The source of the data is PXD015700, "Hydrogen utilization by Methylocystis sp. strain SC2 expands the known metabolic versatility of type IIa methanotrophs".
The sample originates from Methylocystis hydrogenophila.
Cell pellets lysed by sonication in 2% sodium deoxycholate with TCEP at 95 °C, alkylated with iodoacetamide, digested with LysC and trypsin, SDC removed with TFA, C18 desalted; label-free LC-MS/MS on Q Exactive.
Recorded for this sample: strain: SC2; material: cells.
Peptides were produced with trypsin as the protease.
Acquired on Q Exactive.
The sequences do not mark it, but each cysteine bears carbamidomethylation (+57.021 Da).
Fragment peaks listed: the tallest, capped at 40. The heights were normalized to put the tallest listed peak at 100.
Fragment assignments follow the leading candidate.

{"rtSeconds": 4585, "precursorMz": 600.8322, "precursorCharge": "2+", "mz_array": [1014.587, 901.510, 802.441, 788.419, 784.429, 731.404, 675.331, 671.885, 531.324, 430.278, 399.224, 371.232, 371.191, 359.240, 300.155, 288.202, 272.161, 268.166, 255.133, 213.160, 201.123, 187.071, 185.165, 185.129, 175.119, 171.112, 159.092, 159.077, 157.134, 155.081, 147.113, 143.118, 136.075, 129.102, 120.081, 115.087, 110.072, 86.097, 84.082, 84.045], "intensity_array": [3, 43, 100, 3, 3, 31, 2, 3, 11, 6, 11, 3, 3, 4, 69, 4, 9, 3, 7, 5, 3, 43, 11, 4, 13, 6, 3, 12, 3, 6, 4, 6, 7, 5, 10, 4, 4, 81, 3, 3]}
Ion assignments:
y8: 802.44
L/I immonium: 86.10
b3: 300.16
y9: 901.51
b2: 187.07
y7: 731.40
y1: 175.12
a2: 159.08
LV-28 internal: 185.17
y5: 531.32
b4: 399.22
a3: 272.16
y4: 430.28
VA internal: 171.11
VA-28 internal: 143.12
LV internal: 213.16
y2: 288.20
y3: 359.24
AL internal: 185.13
y8-18: 784.43
y10: 1014.59
AL-28 internal: 157.13
E-18 immonium: 84.05
VAEA internal: 371.19
Candidate sequences: {"DALVAEATAALR": "near certain"}
PTMs: none
Formula: C51H89N15O18
Calculated monoisotopic mass: 1199.6510 Da
Precursor error: -1.0 ppm
Matched intensity: 87%
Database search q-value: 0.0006
Neutral mass: 1199.650 Da
Residues the ladder does not order: D1-A2, E6-A7